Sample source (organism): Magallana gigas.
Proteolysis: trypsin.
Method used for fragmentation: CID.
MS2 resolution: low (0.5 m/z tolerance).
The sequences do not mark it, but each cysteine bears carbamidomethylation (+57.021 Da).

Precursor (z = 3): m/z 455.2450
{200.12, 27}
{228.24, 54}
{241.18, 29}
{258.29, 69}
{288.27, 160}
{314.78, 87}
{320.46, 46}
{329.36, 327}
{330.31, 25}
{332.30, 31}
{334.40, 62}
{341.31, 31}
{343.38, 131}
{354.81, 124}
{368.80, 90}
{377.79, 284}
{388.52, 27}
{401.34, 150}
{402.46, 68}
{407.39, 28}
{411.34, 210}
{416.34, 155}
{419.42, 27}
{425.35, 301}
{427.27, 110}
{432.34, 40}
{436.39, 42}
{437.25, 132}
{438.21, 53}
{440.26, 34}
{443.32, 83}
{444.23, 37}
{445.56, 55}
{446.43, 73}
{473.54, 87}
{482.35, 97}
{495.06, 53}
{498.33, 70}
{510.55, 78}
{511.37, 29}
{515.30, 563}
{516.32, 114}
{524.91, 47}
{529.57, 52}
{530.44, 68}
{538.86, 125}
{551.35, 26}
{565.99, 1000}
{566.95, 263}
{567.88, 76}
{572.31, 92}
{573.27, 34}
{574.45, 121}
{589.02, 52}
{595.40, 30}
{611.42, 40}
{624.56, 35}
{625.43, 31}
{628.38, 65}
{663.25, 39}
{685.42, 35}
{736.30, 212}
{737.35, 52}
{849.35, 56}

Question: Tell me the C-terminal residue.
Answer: Residue: arginine (R).

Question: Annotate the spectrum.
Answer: 288.27 -> y2 +LR, 401.34 -> y3 +L, 515.30 -> y4 +N, 628.38 -> y5 +L, 314.78 -> y5^2, 574.45 -> y9^2, 736.30 -> b6, 368.80 -> b6^2, 849.35 -> b7 +L, 425.35 -> b7^2, 482.35 -> b8^2 +N, 538.86 -> b9^2 +L, 595.40 -> b10^2 +L, 416.34 -> b7-18^2, 516.32 -> y4 M+1, 737.35 -> b6 M+1

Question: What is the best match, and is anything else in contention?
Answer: TDKDEFLNLLR - 99%